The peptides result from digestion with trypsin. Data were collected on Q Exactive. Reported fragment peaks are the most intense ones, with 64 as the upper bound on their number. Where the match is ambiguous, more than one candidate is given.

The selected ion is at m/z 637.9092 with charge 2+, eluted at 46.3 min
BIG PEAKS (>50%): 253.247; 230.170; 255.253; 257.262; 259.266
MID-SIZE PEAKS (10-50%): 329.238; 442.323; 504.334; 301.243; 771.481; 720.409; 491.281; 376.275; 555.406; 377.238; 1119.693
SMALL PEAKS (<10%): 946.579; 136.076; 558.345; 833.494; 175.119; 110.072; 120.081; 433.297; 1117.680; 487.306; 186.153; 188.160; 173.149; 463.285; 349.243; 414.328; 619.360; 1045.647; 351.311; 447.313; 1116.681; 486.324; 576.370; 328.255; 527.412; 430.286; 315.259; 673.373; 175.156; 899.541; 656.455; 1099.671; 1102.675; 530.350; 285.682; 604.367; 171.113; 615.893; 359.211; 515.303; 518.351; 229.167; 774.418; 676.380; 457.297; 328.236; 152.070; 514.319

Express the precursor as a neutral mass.
The value is 1273.804 Da, the product of (m/z − 1.00728) and 2.

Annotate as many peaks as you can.
- 230.170: whole tag
- 301.243: a1
- 329.238: b1
- 376.275: y1
- 414.328: a2
- 442.323: b2
- 486.324: y2-18
- 487.306: y2-17
- 504.334: y2
- 527.412: a3
- 555.406: b3
- 619.360: y3
- 656.455: b4
- 720.409: y4
- 771.481: b5
- 833.494: y5
- 899.541: b6
- 946.579: y6

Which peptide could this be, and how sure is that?
[TMT6plex]-VLITDQK[TMT6plex]
Assignment confidence: 99%

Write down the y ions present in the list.
y1, y2, y3, y4, y5 and y6.

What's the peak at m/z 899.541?
Ion b6 is the peak at m/z 899.541: the first 6 residues (VLITDQ), charge 1+.